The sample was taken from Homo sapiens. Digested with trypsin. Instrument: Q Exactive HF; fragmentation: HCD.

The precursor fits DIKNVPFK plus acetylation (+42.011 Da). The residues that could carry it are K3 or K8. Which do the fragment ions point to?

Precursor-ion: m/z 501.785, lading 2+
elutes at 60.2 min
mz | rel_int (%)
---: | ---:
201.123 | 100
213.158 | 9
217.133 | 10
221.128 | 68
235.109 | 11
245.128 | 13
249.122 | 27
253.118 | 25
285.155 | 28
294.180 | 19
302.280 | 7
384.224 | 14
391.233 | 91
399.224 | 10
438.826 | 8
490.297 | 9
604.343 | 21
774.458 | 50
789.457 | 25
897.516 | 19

K3 carries the modification: DIK[Acetyl]NVPFK. The ion evidence from y2 at 294.180, y3 at 391.233 and y5 at 604.343 matches a modified K3 and not a modification on K8.

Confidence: firm, 99%
Matched peaks: 201.123 is a2, 217.133 is int. PF-CO, 245.128 is int. PF, 285.155 is int. K[Acetyl]N, 294.180 is y2, 384.224 is int. K[Acetyl]NV, 391.233 is y3, 399.224 is b3, 490.297 is y4, 604.343 is y5, 774.458 is y6